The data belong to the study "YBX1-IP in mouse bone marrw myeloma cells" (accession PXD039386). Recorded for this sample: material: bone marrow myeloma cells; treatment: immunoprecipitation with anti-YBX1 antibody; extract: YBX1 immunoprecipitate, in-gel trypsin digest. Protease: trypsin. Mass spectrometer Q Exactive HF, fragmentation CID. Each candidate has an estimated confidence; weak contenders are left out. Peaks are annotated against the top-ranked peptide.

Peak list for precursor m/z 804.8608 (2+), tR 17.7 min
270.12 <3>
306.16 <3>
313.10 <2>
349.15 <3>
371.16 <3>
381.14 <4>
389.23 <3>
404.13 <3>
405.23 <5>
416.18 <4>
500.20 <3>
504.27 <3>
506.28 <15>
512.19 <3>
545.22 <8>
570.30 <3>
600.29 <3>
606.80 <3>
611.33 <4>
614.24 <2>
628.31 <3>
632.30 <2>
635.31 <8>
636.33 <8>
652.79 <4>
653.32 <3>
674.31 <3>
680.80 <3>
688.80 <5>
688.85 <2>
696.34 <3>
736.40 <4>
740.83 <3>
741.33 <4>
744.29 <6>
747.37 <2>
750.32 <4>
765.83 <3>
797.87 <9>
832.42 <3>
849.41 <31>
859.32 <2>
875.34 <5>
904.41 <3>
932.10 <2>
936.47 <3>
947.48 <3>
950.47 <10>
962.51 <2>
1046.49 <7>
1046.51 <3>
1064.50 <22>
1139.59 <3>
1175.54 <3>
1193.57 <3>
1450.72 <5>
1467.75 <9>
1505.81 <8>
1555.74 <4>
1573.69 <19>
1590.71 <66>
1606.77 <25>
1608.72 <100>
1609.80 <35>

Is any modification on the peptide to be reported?
No modifications to list.

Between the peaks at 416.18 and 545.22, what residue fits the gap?
They sit 129.04 apart, and that matches glutamate (E) (residue mass 129.04).

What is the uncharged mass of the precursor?
1607.707 Da, the result of (m/z minus 1.00728) times 2.

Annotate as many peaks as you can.
y2 306.16 | y3 405.23 | y4 506.28 | y5 635.31 | y7 849.41 | y8 950.47 | y9 1064.50 | y10 1193.57 | y13++ 740.83 | b4 416.18 | b5 545.22 | b8 875.34 | y9-H2O 1046.49 | y10-H2O 1175.54 | y11-H2O++ 652.79 | precursor 1608.72

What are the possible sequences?
QASEENTDVETVMR (confident)

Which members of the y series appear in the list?
y2, y3, y4, y5, y7, y8, y9, y10 and y13.

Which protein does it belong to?
Supervillin (Svil, Q8K4L3), residues 995 to 1008.

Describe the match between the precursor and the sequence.
We calculate m/z 804.8621, so the error is -1.7 ppm.